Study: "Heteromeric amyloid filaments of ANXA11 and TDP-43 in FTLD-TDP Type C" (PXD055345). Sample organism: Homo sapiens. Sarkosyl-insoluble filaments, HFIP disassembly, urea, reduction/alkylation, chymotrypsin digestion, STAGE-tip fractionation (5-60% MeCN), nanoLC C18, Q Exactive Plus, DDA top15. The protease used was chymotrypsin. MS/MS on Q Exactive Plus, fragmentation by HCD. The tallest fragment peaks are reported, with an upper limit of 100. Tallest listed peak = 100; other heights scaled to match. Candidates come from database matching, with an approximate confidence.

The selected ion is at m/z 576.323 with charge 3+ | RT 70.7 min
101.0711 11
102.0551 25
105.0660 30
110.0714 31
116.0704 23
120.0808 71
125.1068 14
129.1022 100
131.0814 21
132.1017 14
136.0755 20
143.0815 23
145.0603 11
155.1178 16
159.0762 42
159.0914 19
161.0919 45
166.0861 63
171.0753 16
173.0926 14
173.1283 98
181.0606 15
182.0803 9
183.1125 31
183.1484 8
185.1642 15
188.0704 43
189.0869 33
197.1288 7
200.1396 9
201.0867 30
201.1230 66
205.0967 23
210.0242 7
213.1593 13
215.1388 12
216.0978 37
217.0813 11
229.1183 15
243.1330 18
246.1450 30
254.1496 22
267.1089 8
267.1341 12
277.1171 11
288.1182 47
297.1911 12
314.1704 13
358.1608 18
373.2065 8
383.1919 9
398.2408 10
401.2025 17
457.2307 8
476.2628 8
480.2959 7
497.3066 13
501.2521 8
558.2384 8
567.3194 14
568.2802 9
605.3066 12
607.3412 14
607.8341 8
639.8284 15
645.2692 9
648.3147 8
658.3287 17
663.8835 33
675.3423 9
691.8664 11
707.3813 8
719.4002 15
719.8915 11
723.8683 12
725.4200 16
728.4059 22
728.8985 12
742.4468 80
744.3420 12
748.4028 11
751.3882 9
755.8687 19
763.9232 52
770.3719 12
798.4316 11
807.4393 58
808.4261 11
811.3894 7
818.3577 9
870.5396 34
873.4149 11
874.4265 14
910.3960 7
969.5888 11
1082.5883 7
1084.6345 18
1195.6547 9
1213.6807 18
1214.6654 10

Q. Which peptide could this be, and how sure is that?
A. LSAEIEDVKPAKTVNI
Assignment confidence: 99%
Other contenders: none

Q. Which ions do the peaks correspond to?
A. imm(E) = 102.06 | y1 = 132.10 | a2 = 173.13 | b2-H2O = 183.11 | b2 = 201.12 | y2-NH3 = 229.12 | y2 = 246.15 | b3-H2O = 254.15 | SAE internal = 288.12 | KPA internal = 297.19 | AEI internal = 314.17 | IED internal = 358.16 | a4 = 373.21 | b4-H2O = 383.19 | PAKT internal = 398.24 | b4 = 401.20 | IEDV internal = 457.23 | PAKTV internal = 497.31 | y11++ = 607.34 | y12++ = 663.88 | y13-H2O++ = 719.40 | y13-NH3++ = 719.89 | y7-NH3 = 725.42 | y13++ = 728.41 | y7 = 742.45 | y14++ = 763.92 | b15++ = 798.43 | y15++ = 807.44 | y8 = 870.54 | y10 = 1084.63 | y11 = 1213.68

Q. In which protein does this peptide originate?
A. NADH dehydrogenase [ubiquinone] 1 alpha subcomplex subunit 9, mitochondrial (NDUFA9, Q16795), residues 362 to 377.

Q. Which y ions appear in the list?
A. y1, y2, y7, y8, y10, y11, y12, y13, y14 and y15.

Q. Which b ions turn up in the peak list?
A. b2, b4 and b15.

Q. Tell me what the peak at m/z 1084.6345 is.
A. At m/z 1084.6345: y10, corresponding to the last 10 residues (DVKPAKTVNI), charge 1+.